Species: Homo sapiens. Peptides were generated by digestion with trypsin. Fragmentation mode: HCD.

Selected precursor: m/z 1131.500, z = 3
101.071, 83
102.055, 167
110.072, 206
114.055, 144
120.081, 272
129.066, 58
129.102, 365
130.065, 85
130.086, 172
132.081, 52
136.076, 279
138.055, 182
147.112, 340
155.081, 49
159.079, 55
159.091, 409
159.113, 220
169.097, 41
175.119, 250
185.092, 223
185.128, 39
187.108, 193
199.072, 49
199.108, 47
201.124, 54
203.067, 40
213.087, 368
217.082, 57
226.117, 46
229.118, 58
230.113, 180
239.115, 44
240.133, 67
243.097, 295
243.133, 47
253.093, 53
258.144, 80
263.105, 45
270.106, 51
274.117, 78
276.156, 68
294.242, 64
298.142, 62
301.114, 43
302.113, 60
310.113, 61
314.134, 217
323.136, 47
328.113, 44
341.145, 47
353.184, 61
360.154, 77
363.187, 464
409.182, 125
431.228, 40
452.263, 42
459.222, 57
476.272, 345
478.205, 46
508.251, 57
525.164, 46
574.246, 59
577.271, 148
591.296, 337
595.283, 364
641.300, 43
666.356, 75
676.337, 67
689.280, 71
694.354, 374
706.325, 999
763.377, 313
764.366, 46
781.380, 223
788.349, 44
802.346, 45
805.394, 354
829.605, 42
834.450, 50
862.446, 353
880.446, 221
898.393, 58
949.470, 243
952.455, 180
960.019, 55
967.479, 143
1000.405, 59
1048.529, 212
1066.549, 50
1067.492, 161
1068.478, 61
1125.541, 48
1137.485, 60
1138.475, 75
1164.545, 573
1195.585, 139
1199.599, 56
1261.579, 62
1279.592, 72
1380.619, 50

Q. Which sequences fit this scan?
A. SVVGHDVSVSVETQGDDWDTDPDFVN(deam)DISEK
Certainty: confident, 99%
Runners-up: none

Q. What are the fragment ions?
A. imm. Q (101.07), imm. E (102.06), imm. H (110.07), imm. F (120.08), y1-H2O (129.10), y1-NH3 (130.09), y1 (147.11), imm. W (159.09), a2 (159.11), b2-H2O (169.10), int(DP-CO) (185.09), b2 (187.11), int(DT-H2O) (199.07), int(IS) (201.12), int(DP) (213.09), int(DT) (217.08), int(VE) (229.12), int(TQ) (230.11), int(HD) (253.09), y2-H2O (258.14), int(DW-CO) (274.12), y2 (276.16), b6++ (298.14), int(QGD) (301.11), int(DW) (302.11), int(GHD) (310.11), int(TDP) (314.13), int(DPD) (328.11), int(PDF) (360.15), y3 (363.19), int(VGHD) (409.18), int(PDFV) (459.22), y4 (476.27), int(PDFVN(deam)) (574.25), b6-H2O (577.27), y5 (591.30), b6 (595.28), a7 (666.36), b7-H2O (676.34), int(PDFVN(deam)D) (689.28), b7 (694.35), y6 (706.33), b8-H2O (763.38), b8 (781.38), y7 (805.39), b9-H2O (862.45), b9 (880.45), b10-H2O (949.47), y8 (952.46), b10 (967.48), b11-H2O (1048.53), b11 (1066.55), y9 (1067.49), y10 (1164.55), b12 (1195.59), y11-H2O (1261.58), y12 (1380.62)

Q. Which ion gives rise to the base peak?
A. You are looking at y6 at m/z 706.325, which corresponds to the last 6 residues (NDISEK), charge 1+.